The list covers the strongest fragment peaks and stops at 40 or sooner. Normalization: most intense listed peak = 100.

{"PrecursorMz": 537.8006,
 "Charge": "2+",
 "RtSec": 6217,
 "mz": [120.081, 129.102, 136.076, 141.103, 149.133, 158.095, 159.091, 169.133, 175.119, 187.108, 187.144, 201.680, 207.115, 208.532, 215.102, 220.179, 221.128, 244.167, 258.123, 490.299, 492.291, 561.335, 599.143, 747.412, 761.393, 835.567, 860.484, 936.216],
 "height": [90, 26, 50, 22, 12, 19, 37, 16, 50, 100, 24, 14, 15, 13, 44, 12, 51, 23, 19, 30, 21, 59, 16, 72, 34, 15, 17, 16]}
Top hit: DVIWAITTR, 0.99
Chemical formula: C49H79N13O14
Monoisotopic mass: 1073.5869 Da
Precursor error: -0.3 ppm
Bond coverage: 5 of 8
Protein: 3-octaprenyl-4-hydroxybenzoate carboxy-lyase (ubiD, B4EWD9)
Position in protein: 409-417
Protein's organism: Proteus mirabilis
Measured neutral mass: 1073.587 Da
Assignments: 187.108 is a2, 747.412 is y6, 561.335 is y5, 175.119 is y1, 215.102 is b2, 159.091 is imm W, 490.299 is y4, 258.123 is int WA

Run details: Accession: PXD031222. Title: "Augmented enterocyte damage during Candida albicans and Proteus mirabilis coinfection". Species in the dataset: Candida albicans and Proteus mirabilis HI4320. The study asks why coinfection of enterocytes with Candida albicans and Proteus mirabilis causes more host cell damage than either microbe alone. For proteomics, P. mirabilis was grown in plain cell culture medium (KBM) or in Candida-conditioned KBM (CCM) for 5 h. Bacterial pellets (proteome) and supernatants (secretome) were analysed to compare hemolysin HpmA abundance. Digested with trypsin. Instrument used: Q Exactive HF.